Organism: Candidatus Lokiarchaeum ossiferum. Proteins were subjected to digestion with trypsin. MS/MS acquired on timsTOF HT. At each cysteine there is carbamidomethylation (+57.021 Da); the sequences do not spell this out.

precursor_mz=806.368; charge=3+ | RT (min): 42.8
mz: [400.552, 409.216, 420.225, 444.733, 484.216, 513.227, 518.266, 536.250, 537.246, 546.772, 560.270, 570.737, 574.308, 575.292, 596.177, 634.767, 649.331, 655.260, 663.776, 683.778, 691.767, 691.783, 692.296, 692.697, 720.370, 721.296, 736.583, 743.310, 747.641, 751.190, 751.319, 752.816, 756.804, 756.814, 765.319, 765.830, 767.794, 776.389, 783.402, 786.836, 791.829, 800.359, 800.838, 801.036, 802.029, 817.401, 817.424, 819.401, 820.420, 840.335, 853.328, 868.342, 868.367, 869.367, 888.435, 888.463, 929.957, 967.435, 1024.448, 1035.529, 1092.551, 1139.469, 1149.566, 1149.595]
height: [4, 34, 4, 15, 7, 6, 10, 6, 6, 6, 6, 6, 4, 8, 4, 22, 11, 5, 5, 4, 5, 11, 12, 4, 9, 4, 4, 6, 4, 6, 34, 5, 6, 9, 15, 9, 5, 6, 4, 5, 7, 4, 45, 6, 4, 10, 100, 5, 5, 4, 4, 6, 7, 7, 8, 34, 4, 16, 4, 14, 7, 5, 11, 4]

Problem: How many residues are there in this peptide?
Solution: It contains 23 residues.

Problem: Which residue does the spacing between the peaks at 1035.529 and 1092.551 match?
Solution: The step is 57.022; glycine (G) has residue mass 57.021 and matches it.

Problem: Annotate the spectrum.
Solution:
| m/z | ion |
|---|---|
| 536.250 | y4 |
| 649.331 | y5 |
| 720.370 | y6 |
| 817.424 | y7 |
| 409.216 | y7++ |
| 888.463 | y8 |
| 444.733 | y8++ |
| 1035.529 | y9 |
| 518.266 | y9++ |
| 1092.551 | y10 |
| 546.772 | y10++ |
| 1149.566 | y11 |
| 575.292 | y11++ |
| 420.225 | b4 |
| 868.367 | b8 |
| 967.435 | b9 |
| 484.216 | b9++ |
| 1024.448 | b10 |
| 1139.469 | b11 |
| 634.767 | b12++ |
| 691.783 | b14++ |
| 765.319 | b15++ |
| 800.838 | b16++ |
| 756.804 | b15-NH3++ |
| 791.829 | b16-H2O++ |
| 800.359 | precursor-H2O+++ |
| 869.367 | b8 M+1 |

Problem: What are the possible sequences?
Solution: KYGASSCNVGDEGGFAPALEMTR
Certainty: 99%

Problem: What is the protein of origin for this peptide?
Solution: Enolase (eno, A0ABY6HQ76), residues 202 to 224.